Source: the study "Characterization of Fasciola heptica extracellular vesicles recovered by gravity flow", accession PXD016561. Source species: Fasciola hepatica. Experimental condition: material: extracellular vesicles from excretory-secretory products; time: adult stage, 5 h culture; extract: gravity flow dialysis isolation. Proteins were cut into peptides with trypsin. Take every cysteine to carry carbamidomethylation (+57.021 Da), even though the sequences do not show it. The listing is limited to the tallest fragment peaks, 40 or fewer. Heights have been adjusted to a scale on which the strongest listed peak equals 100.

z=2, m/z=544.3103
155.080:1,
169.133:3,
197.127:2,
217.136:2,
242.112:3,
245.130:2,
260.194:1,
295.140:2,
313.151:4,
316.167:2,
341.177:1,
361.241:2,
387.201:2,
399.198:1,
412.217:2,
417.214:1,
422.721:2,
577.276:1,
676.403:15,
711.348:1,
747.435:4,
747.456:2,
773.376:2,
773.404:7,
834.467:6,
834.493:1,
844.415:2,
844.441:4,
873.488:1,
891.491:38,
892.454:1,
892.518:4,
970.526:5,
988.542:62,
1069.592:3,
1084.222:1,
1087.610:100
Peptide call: VPGSAPAFTLK
ID confidence: 0.99
PTMs: none | Chemical formula: C51H82N12O14 | Mass error: -1.2 ppm | Bond coverage: 7 of 10 | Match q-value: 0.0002 | From protein: BRO1 domain and CAAX motif containing (D915_006907, A0A4E0R3D7) | Position in protein: 338-348 | Species: Fasciola hepatica | Residues whose order the peaks leave open: P6-F8, L10-K11
Annotated peaks: y2 = 260.19; y3 = 361.24; y6 = 676.40; y7 = 747.44; y8 = 834.47; y9 = 891.49; y10 = 988.54; b2 = 197.13; b4 = 341.18; b5 = 412.22; y9-H2O = 873.49; y10-H2O = 970.53; a2 = 169.13; precursor = 1087.61; internal PG = 155.08; internal PGS = 242.11; internal PGSA = 313.15; internal APAF = 387.20; internal PAFT = 417.21